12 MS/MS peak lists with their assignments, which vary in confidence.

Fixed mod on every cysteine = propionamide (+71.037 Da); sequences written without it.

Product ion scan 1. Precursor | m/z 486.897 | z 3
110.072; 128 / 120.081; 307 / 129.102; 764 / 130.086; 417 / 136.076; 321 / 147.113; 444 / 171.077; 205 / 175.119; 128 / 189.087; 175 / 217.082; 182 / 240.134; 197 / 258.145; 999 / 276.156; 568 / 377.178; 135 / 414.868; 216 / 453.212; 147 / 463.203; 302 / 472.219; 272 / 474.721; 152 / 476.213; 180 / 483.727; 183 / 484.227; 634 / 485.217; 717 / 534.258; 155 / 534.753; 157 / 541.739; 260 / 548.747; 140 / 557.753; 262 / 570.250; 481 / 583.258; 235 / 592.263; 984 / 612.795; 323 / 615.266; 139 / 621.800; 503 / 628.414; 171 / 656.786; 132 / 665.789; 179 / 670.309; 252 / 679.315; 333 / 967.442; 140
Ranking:
1. TDYIPLLDVDEK + a calcium ion in place of two protons (+37.947 Da) (site open) (prob. 0.40)
2. another sequence or form (prob. 0.60)
Peak annotations:
110.072; 128 (?) / 120.081; 307 (?) / 129.102; 764 (y(1)-H2O) / 130.086; 417 (y(1)-NH3) / 136.076; 321 (imm Y) / 147.113; 444 (y(1)) / 171.077; 205 (?) / 175.119; 128 (?) / 189.087; 175 (a(2)) / 217.082; 182 (b(2)) / 240.134; 197 (?) / 258.145; 999 (y(2)-H2O) / 276.156; 568 (y(2)) / 377.178; 135 (?) / 414.868; 216 (y(10)^3) / 453.212; 147 (y(11)^3) / 463.203; 302 (?) / 472.219; 272 (?) / 474.721; 152 (y(8)-H2O^2) / 476.213; 180 (?) / 483.727; 183 (y(8)^2) / 484.227; 634 (?) / 485.217; 717 (?) / 534.258; 155 (?) / 534.753; 157 (?) / 541.739; 260 (?) / 548.747; 140 (?) / 557.753; 262 (?) / 570.250; 481 (?) / 583.258; 235 (?) / 592.263; 984 (?) / 612.795; 323 (y(10)-H2O^2) / 615.266; 139 (?) / 621.800; 503 (y(10)^2) / 628.414; 171 (?) / 656.786; 132 (?) / 665.789; 179 (?) / 670.309; 252 (y(11)-H2O^2) / 679.315; 333 (y(11)^2) / 967.442; 140 (?)

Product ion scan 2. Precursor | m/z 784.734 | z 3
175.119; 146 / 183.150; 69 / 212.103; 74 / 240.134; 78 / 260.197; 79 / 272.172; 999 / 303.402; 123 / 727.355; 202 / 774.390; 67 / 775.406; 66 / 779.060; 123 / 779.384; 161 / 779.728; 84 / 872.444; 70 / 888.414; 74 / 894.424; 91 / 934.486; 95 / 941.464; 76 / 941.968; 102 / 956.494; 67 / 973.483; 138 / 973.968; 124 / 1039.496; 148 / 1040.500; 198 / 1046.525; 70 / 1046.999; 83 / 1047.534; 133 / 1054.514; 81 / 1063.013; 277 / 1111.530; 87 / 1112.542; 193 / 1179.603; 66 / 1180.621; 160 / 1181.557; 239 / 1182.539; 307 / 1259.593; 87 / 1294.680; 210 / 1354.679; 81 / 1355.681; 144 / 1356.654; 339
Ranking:
1. KVNESSLNWPQLENIGNFIK, carrying a sodium ion in place of a proton (+21.982 Da) at an undetermined site (prob. 0.40)
2. another sequence or form (prob. 0.60)
Peak annotations:
175.119; 146 (?) / 183.150; 69 (?) / 212.103; 74 (?) / 240.134; 78 (?) / 260.197; 79 (y(2)) / 272.172; 999 (?) / 303.402; 123 (?) / 727.355; 202 (?) / 774.390; 67 (b(13)^2) / 775.406; 66 (?) / 779.060; 123 (precursor-NH3^3) / 779.384; 161 (?) / 779.728; 84 (?) / 872.444; 70 (b(8)) / 888.414; 74 (?) / 894.424; 91 (?) / 934.486; 95 (?) / 941.464; 76 (y(16)^2) / 941.968; 102 (y(16)^2 iso1) / 956.494; 67 (y(8)) / 973.483; 138 (b(17)^2) / 973.968; 124 (?) / 1039.496; 148 (?) / 1040.500; 198 (b(9)-H2O) / 1046.525; 70 (?) / 1046.999; 83 (b(18)^2) / 1047.534; 133 (?) / 1054.514; 81 (y(18)-NH3^2) / 1063.013; 277 (y(18)^2) / 1111.530; 87 (?) / 1112.542; 193 (y(19)^2) / 1179.603; 66 (y(10)-H2O) / 1180.621; 160 (?) / 1181.557; 239 (?) / 1182.539; 307 (?) / 1259.593; 87 (?) / 1294.680; 210 (y(11)) / 1354.679; 81 (?) / 1355.681; 144 (?) / 1356.654; 339 (?)

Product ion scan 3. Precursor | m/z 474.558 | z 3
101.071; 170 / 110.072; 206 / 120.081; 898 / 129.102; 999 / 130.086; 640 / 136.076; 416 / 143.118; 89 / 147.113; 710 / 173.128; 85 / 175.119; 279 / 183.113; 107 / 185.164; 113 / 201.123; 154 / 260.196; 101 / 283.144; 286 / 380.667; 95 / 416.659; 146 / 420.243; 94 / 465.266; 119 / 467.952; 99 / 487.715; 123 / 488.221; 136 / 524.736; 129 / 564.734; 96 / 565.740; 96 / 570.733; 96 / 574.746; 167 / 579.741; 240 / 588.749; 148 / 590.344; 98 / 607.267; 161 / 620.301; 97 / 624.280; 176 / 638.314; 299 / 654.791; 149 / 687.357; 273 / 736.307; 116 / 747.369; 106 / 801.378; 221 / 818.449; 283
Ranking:
1. LNQPPEDGISSVK plus a calcium ion in place of two protons (+37.947 Da), site not determined (prob. 0.40)
2. another sequence or form (prob. 0.60)
Peak annotations:
101.071; 170 (imm Q) / 110.072; 206 (?) / 120.081; 898 (?) / 129.102; 999 (y(1)-H2O) / 130.086; 640 (y(1)-NH3) / 136.076; 416 (?) / 143.118; 89 (?) / 147.113; 710 (y(1)) / 173.128; 85 (?) / 175.119; 279 (?) / 183.113; 107 (?) / 185.164; 113 (?) / 201.123; 154 (?) / 260.196; 101 (?) / 283.144; 286 (?) / 380.667; 95 (?) / 416.659; 146 (?) / 420.243; 94 (y(4)) / 465.266; 119 (?) / 467.952; 99 (?) / 487.715; 123 (?) / 488.221; 136 (?) / 524.736; 129 (y(10)-H2O^2) / 564.734; 96 (?) / 565.740; 96 (?) / 570.733; 96 (?) / 574.746; 167 (?) / 579.741; 240 (?) / 588.749; 148 (?) / 590.344; 98 (y(6)) / 607.267; 161 (?) / 620.301; 97 (?) / 624.280; 176 (?) / 638.314; 299 (?) / 654.791; 149 (y(12)^2) / 687.357; 273 (y(7)-H2O) / 736.307; 116 (?) / 747.369; 106 (?) / 801.378; 221 (?) / 818.449; 283 (?)

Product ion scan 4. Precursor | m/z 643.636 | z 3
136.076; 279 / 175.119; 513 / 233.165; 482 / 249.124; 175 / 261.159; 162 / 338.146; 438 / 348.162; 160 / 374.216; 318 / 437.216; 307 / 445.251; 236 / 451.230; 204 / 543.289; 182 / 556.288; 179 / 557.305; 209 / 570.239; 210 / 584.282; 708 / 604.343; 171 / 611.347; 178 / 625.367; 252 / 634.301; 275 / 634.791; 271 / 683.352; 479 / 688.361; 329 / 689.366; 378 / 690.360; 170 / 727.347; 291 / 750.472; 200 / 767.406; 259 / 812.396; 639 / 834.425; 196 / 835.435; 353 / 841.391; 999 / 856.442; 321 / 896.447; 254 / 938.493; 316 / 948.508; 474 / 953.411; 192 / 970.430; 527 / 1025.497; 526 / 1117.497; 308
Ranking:
1. HDIAFVEFEND[Dehydrated]GQAGAAR (prob. 0.85)
2. another sequence or form (prob. 0.15)
Peak annotations:
136.076; 279 (?) / 175.119; 513 (y(1)) / 233.165; 482 (?) / 249.124; 175 (?) / 261.159; 162 (?) / 338.146; 438 (?) / 348.162; 160 (?) / 374.216; 318 (y(4)) / 437.216; 307 (b(4)) / 445.251; 236 (y(5)) / 451.230; 204 (?) / 543.289; 182 (?) / 556.288; 179 (y(6)-NH3) / 557.305; 209 (?) / 570.239; 210 (?) / 584.282; 708 (b(5)) / 604.343; 171 (?) / 611.347; 178 (?) / 625.367; 252 (?) / 634.301; 275 (?) / 634.791; 271 (?) / 683.352; 479 (b(6)) / 688.361; 329 (?) / 689.366; 378 (?) / 690.360; 170 (?) / 727.347; 291 (y(8)) / 750.472; 200 (?) / 767.406; 259 (?) / 812.396; 639 (b(7)) / 834.425; 196 (?) / 835.435; 353 (?) / 841.391; 999 (y(9)) / 856.442; 321 (?) / 896.447; 254 (?) / 938.493; 316 (?) / 948.508; 474 (?) / 953.411; 192 (y(10)-NH3) / 970.430; 527 (y(10)) / 1025.497; 526 (?) / 1117.497; 308 (y(11))

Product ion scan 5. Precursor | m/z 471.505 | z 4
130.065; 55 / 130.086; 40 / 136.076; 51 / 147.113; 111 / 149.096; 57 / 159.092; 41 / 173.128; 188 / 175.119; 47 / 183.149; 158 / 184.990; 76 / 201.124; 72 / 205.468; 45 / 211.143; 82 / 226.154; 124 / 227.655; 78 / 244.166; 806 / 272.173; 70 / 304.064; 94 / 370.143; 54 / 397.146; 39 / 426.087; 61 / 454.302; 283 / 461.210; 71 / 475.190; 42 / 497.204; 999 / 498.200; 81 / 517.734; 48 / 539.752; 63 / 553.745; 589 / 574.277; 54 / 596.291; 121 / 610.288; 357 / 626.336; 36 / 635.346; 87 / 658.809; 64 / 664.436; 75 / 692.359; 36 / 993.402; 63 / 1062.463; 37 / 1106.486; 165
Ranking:
1. TVLWNPEDLIPLPIPK, carrying a calcium ion in place of two protons (+37.947 Da) at an undetermined site (prob. 0.90)
Peak annotations:
130.065; 55 (?) / 130.086; 40 (y(1)-NH3) / 136.076; 51 (?) / 147.113; 111 (y(1)) / 149.096; 57 (?) / 159.092; 41 (imm W) / 173.128; 188 (a(2)) / 175.119; 47 (?) / 183.149; 158 (?) / 184.990; 76 (?) / 201.124; 72 (b(2)) / 205.468; 45 (?) / 211.143; 82 (?) / 226.154; 124 (y(2)-H2O) / 227.655; 78 (y(4)^2) / 244.166; 806 (y(2)) / 272.173; 70 (?) / 304.064; 94 (?) / 370.143; 54 (?) / 397.146; 39 (?) / 426.087; 61 (?) / 454.302; 283 (y(4)) / 461.210; 71 (?) / 475.190; 42 (?) / 497.204; 999 (?) / 498.200; 81 (?) / 517.734; 48 (?) / 539.752; 63 (?) / 553.745; 589 (?) / 574.277; 54 (?) / 596.291; 121 (?) / 610.288; 357 (?) / 626.336; 36 (y(11)-H2O^2) / 635.346; 87 (y(11)^2) / 658.809; 64 (?) / 664.436; 75 (y(6)) / 692.359; 36 (y(12)^2) / 993.402; 63 (b(8)) / 1062.463; 37 (?) / 1106.486; 165 (b(9))

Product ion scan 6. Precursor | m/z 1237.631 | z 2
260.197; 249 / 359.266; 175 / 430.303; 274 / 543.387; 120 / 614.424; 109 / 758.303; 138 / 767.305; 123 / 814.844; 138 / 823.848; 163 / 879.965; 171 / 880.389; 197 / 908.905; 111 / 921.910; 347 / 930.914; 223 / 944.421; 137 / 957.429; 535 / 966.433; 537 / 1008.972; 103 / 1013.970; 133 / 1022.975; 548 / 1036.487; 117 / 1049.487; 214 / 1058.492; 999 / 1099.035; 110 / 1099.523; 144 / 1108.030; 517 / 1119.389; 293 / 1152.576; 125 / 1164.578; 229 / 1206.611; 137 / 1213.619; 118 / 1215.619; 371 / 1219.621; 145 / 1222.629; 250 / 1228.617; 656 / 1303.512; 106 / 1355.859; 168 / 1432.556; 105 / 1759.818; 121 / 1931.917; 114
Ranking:
1. AVSGASAGDYSDAIETLLTAIAVIK with a potassium ion in place of a proton (+37.956 Da); the site is not settled (prob. 0.40)
2. another sequence or form (prob. 0.60)
Peak annotations:
260.197; 249 (y(2)) / 359.266; 175 (y(3)) / 430.303; 274 (y(4)) / 543.387; 120 (y(5)) / 614.424; 109 (y(6)) / 758.303; 138 (?) / 767.305; 123 (?) / 814.844; 138 (?) / 823.848; 163 (?) / 879.965; 171 (y(16)^2) / 880.389; 197 (?) / 908.905; 111 (?) / 921.910; 347 (?) / 930.914; 223 (?) / 944.421; 137 (?) / 957.429; 535 (?) / 966.433; 537 (b(11)) / 1008.972; 103 (?) / 1013.970; 133 (?) / 1022.975; 548 (?) / 1036.487; 117 (?) / 1049.487; 214 (?) / 1058.492; 999 (?) / 1099.035; 110 (?) / 1099.523; 144 (?) / 1108.030; 517 (?) / 1119.389; 293 (b(12)) / 1152.576; 125 (y(23)^2) / 1164.578; 229 (?) / 1206.611; 137 (?) / 1213.619; 118 (?) / 1215.619; 371 (?) / 1219.621; 145 (?) / 1222.629; 250 (?) / 1228.617; 656 (precursor-H2O^2) / 1303.512; 106 (b(14)) / 1355.859; 168 (y(13)) / 1432.556; 105 (b(15)) / 1759.818; 121 (?) / 1931.917; 114 (?)

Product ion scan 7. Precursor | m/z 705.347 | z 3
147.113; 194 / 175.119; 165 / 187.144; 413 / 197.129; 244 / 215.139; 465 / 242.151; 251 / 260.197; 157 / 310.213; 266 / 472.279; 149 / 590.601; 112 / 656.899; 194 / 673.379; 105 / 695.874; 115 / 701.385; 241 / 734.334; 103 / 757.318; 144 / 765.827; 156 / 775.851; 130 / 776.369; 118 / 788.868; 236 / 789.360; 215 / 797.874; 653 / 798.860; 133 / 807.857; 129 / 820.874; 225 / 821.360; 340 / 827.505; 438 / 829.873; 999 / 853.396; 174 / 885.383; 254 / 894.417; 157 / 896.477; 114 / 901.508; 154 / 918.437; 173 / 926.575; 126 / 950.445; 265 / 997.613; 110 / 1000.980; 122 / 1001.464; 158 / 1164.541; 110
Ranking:
1. LTLQPVDNSTISLQM[Oxidation]GTNK plus a potassium ion in place of a proton (+37.956 Da), site not determined (prob. 0.35)
2. another sequence or form (prob. 0.65)
Peak annotations:
147.113; 194 (y(1)) / 175.119; 165 (?) / 187.144; 413 (a(2)) / 197.129; 244 (b(2)-H2O) / 215.139; 465 (b(2)) / 242.151; 251 (int(LQ)) / 260.197; 157 (?) / 310.213; 266 (b(3)-H2O) / 472.279; 149 (?) / 590.601; 112 (?) / 656.899; 194 (?) / 673.379; 105 (?) / 695.874; 115 (?) / 701.385; 241 (?) / 734.334; 103 (?) / 757.318; 144 (?) / 765.827; 156 (?) / 775.851; 130 (?) / 776.369; 118 (?) / 788.868; 236 (?) / 789.360; 215 (?) / 797.874; 653 (y(15)-CH4SO^2) / 798.860; 133 (?) / 807.857; 129 (?) / 820.874; 225 (y(15)-H2O^2) / 821.360; 340 (y(15)-NH3^2) / 827.505; 438 (?) / 829.873; 999 (y(15)^2) / 853.396; 174 (?) / 885.383; 254 (y(16)-NH3^2) / 894.417; 157 (?) / 896.477; 114 (?) / 901.508; 154 (?) / 918.437; 173 (?) / 926.575; 126 (?) / 950.445; 265 (y(17)^2) / 997.613; 110 (?) / 1000.980; 122 (y(18)^2) / 1001.464; 158 (?) / 1164.541; 110 (?)

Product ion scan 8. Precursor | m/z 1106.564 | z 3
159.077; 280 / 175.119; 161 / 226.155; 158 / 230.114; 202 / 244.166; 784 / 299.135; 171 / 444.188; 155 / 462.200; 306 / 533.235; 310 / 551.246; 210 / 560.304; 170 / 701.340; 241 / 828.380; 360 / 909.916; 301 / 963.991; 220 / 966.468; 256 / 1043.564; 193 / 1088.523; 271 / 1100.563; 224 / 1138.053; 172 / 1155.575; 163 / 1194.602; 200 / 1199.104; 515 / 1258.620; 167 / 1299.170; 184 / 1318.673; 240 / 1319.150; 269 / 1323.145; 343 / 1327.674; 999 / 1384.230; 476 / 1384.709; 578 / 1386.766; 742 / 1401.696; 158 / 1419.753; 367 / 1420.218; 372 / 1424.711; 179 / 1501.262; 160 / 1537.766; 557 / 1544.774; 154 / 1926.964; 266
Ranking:
1. SAASYALGSISVGNLPEYLPFVLQEITSQPK and a potassium ion in place of a proton (+37.956 Da), position not fixed by the fragments (prob. 0.40)
2. another sequence or form (prob. 0.60)
Peak annotations:
159.077; 280 (b(2)) / 175.119; 161 (?) / 226.155; 158 (y(2)-H2O) / 230.114; 202 (b(3)) / 244.166; 784 (y(2)) / 299.135; 171 (b(4)-H2O) / 444.188; 155 (?) / 462.200; 306 (b(5)-H2O) / 533.235; 310 (b(6)-H2O) / 551.246; 210 (b(6)) / 560.304; 170 (y(5)) / 701.340; 241 (?) / 828.380; 360 (?) / 909.916; 301 (?) / 963.991; 220 (y(16)^2) / 966.468; 256 (?) / 1043.564; 193 (y(9)) / 1088.523; 271 (?) / 1100.563; 224 (precursor-H2O^3) / 1138.053; 172 (?) / 1155.575; 163 (y(20)^2) / 1194.602; 200 (?) / 1199.104; 515 (y(21)^2) / 1258.620; 167 (?) / 1299.170; 184 (y(23)^2) / 1318.673; 240 (y(24)-H2O^2) / 1319.150; 269 (y(24)-NH3^2) / 1323.145; 343 (?) / 1327.674; 999 (y(24)^2) / 1384.230; 476 (y(25)^2) / 1384.709; 578 (?) / 1386.766; 742 (y(12)) / 1401.696; 158 (?) / 1419.753; 367 (y(26)^2) / 1420.218; 372 (?) / 1424.711; 179 (?) / 1501.262; 160 (y(27)^2) / 1537.766; 557 (?) / 1544.774; 154 (y(28)^2) / 1926.964; 266 (y(16))

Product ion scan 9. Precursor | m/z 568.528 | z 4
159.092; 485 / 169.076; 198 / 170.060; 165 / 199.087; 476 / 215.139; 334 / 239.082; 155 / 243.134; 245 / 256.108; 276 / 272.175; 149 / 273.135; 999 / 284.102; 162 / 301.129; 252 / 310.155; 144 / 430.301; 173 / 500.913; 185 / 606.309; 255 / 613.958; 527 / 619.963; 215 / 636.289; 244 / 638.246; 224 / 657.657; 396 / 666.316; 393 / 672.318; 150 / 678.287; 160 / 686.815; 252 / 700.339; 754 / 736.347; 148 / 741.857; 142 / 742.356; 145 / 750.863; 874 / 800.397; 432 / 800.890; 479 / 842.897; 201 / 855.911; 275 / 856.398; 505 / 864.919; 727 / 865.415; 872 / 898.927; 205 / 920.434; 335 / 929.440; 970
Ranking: no confident match

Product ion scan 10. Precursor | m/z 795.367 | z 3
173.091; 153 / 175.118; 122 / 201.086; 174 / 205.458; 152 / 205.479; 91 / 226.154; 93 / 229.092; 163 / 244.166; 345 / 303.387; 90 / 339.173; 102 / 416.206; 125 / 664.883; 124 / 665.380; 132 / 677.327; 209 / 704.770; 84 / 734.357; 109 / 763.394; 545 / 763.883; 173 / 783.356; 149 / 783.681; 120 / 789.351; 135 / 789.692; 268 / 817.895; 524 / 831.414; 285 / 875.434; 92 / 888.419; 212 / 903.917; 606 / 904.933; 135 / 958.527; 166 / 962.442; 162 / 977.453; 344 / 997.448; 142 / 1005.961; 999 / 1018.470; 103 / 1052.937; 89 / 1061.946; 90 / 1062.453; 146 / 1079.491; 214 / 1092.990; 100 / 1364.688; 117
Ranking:
1. EAMEDGEIDGNKVTLDWAKPK plus a calcium ion in place of two protons (+37.947 Da), site not determined (prob. 0.40)
2. another sequence or form (prob. 0.60)
Peak annotations:
173.091; 153 (a(2)) / 175.118; 122 (?) / 201.086; 174 (b(2)) / 205.458; 152 (?) / 205.479; 91 (?) / 226.154; 93 (y(2)-H2O) / 229.092; 163 (?) / 244.166; 345 (y(2)) / 303.387; 90 (?) / 339.173; 102 (?) / 416.206; 125 (?) / 664.883; 124 (?) / 665.380; 132 (?) / 677.327; 209 (?) / 704.770; 84 (b(13)-H2O^2) / 734.357; 109 (?) / 763.394; 545 (?) / 763.883; 173 (?) / 783.356; 149 (?) / 783.681; 120 (?) / 789.351; 135 (precursor-H2O^3) / 789.692; 268 (precursor-NH3^3) / 817.895; 524 (?) / 831.414; 285 (?) / 875.434; 92 (?) / 888.419; 212 (?) / 903.917; 606 (?) / 904.933; 135 (y(16)^2) / 958.527; 166 (y(8)) / 962.442; 162 (y(17)^2) / 977.453; 344 (?) / 997.448; 142 (?) / 1005.961; 999 (?) / 1018.470; 103 (y(18)-NH3^2) / 1052.937; 89 (?) / 1061.946; 90 (b(19)-H2O^2) / 1062.453; 146 (b(19)-NH3^2) / 1079.491; 214 (?) / 1092.990; 100 (?) / 1364.688; 117 (?)

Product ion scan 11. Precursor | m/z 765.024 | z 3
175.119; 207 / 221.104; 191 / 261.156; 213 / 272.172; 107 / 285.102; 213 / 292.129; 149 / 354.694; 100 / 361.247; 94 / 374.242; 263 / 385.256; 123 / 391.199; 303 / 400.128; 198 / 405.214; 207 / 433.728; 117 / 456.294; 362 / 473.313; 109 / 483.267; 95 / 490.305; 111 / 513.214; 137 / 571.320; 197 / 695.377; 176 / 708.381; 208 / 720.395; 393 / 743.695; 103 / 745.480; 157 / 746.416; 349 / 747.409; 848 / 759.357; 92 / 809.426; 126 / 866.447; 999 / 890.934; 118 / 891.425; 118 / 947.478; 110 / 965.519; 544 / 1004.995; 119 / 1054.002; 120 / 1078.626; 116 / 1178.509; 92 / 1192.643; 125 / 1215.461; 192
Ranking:
1. M[Oxidation]HDLN[Deamidated]TDQENLVGTHDAPIR (prob. 0.65)
2. M[Oxidation]HDLNTDQ[Deamidated]ENLVGTHDAPIR (prob. 0.15)
3. M[Oxidation]HDLNTDQEN[Deamidated]LVGTHDAPIR (prob. 0.05)
Peak annotations (best match):
175.119; 207 (y(1)) / 221.104; 191 (b(2)-CH4SO) / 261.156; 213 (?) / 272.172; 107 (?) / 285.102; 213 (b(2)) / 292.129; 149 (?) / 354.694; 100 (y(6)^2) / 361.247; 94 (?) / 374.242; 263 (?) / 385.256; 123 (y(3)) / 391.199; 303 (?) / 400.128; 198 (b(3)) / 405.214; 207 (y(7)^2) / 433.728; 117 (y(8)^2) / 456.294; 362 (y(4)) / 473.313; 109 (?) / 483.267; 95 (y(9)^2) / 490.305; 111 (?) / 513.214; 137 (b(4)) / 571.320; 197 (y(5)) / 695.377; 176 (?) / 708.381; 208 (y(6)) / 720.395; 393 (?) / 743.695; 103 (precursor-CH4SO^3) / 745.480; 157 (?) / 746.416; 349 (?) / 747.409; 848 (?) / 759.357; 92 (precursor-NH3^3) / 809.426; 126 (y(7)) / 866.447; 999 (y(8)) / 890.934; 118 (y(16)^2) / 891.425; 118 (?) / 947.478; 110 (y(17)^2) / 965.519; 544 (y(9)) / 1004.995; 119 (y(18)^2) / 1054.002; 120 (?) / 1078.626; 116 (?) / 1178.509; 92 (?) / 1192.643; 125 (y(11)) / 1215.461; 192 (b(10))

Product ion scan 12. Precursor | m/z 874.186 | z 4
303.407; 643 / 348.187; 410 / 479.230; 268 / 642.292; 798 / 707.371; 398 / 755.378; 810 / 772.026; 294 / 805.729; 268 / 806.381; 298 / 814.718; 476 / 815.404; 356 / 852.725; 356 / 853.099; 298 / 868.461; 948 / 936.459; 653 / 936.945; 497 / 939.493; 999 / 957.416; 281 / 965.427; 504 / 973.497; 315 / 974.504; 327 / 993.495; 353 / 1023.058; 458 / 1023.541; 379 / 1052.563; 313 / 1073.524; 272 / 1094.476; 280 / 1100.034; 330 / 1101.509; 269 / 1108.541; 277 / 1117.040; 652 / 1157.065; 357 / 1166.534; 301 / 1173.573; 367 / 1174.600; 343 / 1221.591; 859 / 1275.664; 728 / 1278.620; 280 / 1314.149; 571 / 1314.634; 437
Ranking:
1. IVHELDQGQQLSSIGVELVDNELAILYMNSK + a calcium ion in place of two protons (+37.947 Da) (site open) (prob. 0.40)
2. another sequence or form (prob. 0.60)
Peak annotations:
303.407; 643 (?) / 348.187; 410 (y(3)) / 479.230; 268 (y(4)) / 642.292; 798 (y(5)) / 707.371; 398 (b(6)) / 755.378; 810 (y(6)) / 772.026; 294 (?) / 805.729; 268 (?) / 806.381; 298 (?) / 814.718; 476 (?) / 815.404; 356 (?) / 852.725; 356 (?) / 853.099; 298 (?) / 868.461; 948 (y(7)) / 936.459; 653 (b(17)^2) / 936.945; 497 (?) / 939.493; 999 (y(8)) / 957.416; 281 (?) / 965.427; 504 (?) / 973.497; 315 (?) / 974.504; 327 (?) / 993.495; 353 (?) / 1023.058; 458 (?) / 1023.541; 379 (?) / 1052.563; 313 (y(9)) / 1073.524; 272 (y(19)^2) / 1094.476; 280 (?) / 1100.034; 330 (b(20)^2) / 1101.509; 269 (?) / 1108.541; 277 (y(20)-NH3^2) / 1117.040; 652 (y(20)^2) / 1157.065; 357 (b(21)^2) / 1166.534; 301 (?) / 1173.573; 367 (y(21)^2) / 1174.600; 343 (?) / 1221.591; 859 (b(22)^2) / 1275.664; 728 (?) / 1278.620; 280 (y(11)-NH3) / 1314.149; 571 (?) / 1314.634; 437 (?)

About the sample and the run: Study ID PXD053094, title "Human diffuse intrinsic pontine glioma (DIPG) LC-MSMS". The sample was taken from Homo sapiens. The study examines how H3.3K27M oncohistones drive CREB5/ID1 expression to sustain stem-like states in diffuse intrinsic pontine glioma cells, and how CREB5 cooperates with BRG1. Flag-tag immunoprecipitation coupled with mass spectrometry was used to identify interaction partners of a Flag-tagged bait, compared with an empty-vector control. Conditions of this sample: material: anti-Flag immunoprecipitate from whole-cell lysate; extract: Flag affinity pull-down, SDS-PAGE gel bands. Digestion of the proteins employed trypsin. The measurements used Q Exactive HF as the mass spectrometer and HCD for fragmentation.